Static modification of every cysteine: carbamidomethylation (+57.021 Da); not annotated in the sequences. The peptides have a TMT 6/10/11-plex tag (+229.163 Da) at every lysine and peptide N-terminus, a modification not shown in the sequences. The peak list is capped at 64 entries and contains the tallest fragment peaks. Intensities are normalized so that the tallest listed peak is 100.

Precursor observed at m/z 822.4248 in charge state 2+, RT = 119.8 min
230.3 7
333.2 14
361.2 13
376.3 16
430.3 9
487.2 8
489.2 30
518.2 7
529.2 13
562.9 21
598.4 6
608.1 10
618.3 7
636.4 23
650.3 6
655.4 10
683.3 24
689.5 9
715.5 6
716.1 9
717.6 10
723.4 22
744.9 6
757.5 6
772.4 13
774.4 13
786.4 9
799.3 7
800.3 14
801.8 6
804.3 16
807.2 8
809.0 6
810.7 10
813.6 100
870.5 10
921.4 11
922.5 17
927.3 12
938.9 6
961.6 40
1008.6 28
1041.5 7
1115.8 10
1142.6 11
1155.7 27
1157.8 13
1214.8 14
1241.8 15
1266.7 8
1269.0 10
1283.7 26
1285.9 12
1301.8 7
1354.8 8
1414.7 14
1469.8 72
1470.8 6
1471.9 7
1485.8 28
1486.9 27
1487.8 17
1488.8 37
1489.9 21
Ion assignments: 717.6 -> y6 | 774.4 -> y7 +G | 1008.6 -> y9 +SF | 1155.7 -> y10 +F | 1283.7 -> y11 +Q | 361.2 -> b1 +M | 489.2 -> b2 +Q | 636.4 -> b3 +F | 723.4 -> b4 +S | 870.5 -> b5 +F | 1041.5 -> b7 +GN | 1142.6 -> b8 +T | 1241.8 -> b9 +V | 1354.8 -> b10 +L | 1469.8 -> b11 +D | 757.5 -> y7-NH3 | 1266.7 -> y11-NH3 | 618.3 -> b3-H2O | 333.2 -> a1 | 813.6 -> precursor-H2O^2 | 1470.8 -> b11 isotope
Matches:
#1 MQFSFGNTVLDR: very high, 99%
Explained intensity: 45%
Backbone bonds with an ion: 11 of 11
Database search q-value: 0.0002
Protein: Vacuolar protein sorting-associated protein 13a (PAPYR_9288, A0ABQ8UEC9)
Position in protein: 1527-1538

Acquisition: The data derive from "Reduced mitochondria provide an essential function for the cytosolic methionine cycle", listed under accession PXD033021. The sample comes from Paratrimastix pyriformis. Recorded for this sample: material: cells; tmt channels: differential centrifugation subcellular fractions (LOPIT). Digest: trypsin. Fragmentation: CID; instrument: Orbitrap Fusion. Low-resolution MS/MS; allow 0.5 m/z on fragment masses.